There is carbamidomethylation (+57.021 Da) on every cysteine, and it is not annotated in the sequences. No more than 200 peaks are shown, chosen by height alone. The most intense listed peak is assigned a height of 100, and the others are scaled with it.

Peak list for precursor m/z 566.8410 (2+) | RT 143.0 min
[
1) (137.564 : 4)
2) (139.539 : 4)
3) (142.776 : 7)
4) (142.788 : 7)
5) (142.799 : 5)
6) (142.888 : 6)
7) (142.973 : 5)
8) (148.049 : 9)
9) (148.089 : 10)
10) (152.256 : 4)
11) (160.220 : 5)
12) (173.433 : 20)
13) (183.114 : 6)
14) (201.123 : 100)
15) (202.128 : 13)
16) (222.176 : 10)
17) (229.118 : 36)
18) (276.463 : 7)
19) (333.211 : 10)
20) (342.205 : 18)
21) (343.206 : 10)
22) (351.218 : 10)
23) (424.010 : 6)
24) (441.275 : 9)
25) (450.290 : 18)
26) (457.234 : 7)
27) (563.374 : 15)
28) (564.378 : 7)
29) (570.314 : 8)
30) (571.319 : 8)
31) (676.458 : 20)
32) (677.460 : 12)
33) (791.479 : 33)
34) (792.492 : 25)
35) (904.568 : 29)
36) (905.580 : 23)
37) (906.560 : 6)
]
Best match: DLLDLLVEAK[Label:2H(4)]
Estimated confidence: 0.99
Modified residues: a SILAC label on K10 | Formula: C51H85[2H]4N11O17 | Calculated monoisotopic mass: 1131.6689 Da | Bond coverage: 7 of 9 | Measured neutral mass: 1131.667 Da | Residues the ladder does not order: D1-L2, A9-K10
Peak labels:
201.123 → a2
202.128 → a2 iso1
222.176 → y2
229.118 → b2
333.211 → y3-H2O
342.205 → b3
351.218 → y3
441.275 → int(DLLV)
450.290 → y4
457.234 → b4
563.374 → y5
564.378 → y5 iso1
570.314 → b5
676.458 → y6
677.460 → y6 iso1
791.479 → y7
904.568 → y8

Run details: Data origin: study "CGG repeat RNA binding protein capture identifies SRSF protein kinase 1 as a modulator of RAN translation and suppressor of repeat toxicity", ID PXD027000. Sample species: Homo sapiens. Triplex SILAC HEK293T, PP7-tagged RNA baits captured with PCP-3xFLAG on M2 FLAG beads; on-bead DTT reduction and trypsin digestion; 50 cm PepMap C18 nano-LC, 180 min gradient; Orbitrap Fusion. The sample was digested using trypsin. Acquired on Orbitrap Fusion with HCD.